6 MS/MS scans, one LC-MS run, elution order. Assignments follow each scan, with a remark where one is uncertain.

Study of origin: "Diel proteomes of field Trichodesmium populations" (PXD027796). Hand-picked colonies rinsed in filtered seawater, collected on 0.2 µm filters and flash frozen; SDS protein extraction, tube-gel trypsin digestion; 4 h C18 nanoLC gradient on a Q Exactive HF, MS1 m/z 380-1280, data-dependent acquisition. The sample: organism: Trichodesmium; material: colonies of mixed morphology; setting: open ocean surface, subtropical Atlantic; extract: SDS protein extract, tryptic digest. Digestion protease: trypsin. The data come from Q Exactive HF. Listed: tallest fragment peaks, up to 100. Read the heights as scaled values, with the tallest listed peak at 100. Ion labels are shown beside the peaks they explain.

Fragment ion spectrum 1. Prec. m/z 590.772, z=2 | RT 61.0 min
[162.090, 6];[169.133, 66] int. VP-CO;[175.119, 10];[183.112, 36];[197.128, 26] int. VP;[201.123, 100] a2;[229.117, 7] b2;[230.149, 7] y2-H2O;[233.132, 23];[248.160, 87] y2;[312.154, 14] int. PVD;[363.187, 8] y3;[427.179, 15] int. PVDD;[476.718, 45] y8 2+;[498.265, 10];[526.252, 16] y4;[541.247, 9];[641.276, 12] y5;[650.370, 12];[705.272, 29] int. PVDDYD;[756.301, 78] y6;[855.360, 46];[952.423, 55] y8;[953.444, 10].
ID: EVPVDDYDTK [0.99]
Chemical formula: C51H77N11O21
Stretches of unproven order: E1-V2, P3-V4, T9-K10

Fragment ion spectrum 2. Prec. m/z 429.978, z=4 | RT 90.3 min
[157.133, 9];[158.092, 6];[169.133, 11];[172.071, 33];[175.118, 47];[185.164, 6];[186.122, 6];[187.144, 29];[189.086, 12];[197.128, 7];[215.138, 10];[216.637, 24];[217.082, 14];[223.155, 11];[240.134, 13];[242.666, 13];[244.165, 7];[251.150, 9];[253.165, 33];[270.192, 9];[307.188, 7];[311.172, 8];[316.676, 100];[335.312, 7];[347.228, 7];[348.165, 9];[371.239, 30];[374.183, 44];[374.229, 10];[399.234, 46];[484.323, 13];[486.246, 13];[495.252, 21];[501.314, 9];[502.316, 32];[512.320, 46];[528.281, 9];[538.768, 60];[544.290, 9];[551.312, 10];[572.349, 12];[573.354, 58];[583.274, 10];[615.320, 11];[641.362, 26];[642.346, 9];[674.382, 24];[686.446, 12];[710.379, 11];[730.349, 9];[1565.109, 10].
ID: unidentified

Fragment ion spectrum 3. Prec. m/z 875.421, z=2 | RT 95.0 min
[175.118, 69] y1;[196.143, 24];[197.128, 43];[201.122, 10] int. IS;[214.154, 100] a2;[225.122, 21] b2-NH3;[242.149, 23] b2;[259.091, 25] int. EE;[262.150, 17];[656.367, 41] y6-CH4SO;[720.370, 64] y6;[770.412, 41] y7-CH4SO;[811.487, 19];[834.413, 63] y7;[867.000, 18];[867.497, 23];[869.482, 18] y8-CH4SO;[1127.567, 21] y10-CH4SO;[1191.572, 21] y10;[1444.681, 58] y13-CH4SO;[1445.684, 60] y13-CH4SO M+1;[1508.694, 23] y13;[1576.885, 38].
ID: QISTEEEVNP(ox)M(ox)TLAR [0.30]

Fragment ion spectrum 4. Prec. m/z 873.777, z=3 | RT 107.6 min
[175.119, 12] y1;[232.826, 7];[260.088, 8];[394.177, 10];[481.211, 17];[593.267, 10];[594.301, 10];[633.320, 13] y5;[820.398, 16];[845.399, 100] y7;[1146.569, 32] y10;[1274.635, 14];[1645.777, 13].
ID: DKGTGKEQSISITGASTLPDTEVER [0.45]; DKGTGKEQSISITGASTLPDTEVD(me)R [0.10]; DKGTGKEQSISITGASTLPDTE(me)VDR [0.05]

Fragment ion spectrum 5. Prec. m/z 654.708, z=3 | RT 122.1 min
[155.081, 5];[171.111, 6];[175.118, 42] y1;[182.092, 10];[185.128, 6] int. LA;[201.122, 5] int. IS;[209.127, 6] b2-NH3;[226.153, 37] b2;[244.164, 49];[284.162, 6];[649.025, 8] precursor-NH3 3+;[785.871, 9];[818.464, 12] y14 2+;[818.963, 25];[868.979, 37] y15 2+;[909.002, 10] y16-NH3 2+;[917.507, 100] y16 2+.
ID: KPTGEILAISRIEEIHR [0.75]

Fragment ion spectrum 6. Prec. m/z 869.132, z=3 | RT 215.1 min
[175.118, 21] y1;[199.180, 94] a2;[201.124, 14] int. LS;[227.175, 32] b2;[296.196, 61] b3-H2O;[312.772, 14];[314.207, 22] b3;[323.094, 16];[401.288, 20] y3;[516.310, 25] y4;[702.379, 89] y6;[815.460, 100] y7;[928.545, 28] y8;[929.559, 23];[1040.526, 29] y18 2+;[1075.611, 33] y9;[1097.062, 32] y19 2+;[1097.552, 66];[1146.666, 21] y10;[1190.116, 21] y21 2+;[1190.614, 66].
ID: LLSVINDQTPVQEAFIIADDILR with a sodium ion in place of a proton (+21.982 Da) (unlocalised) [0.90]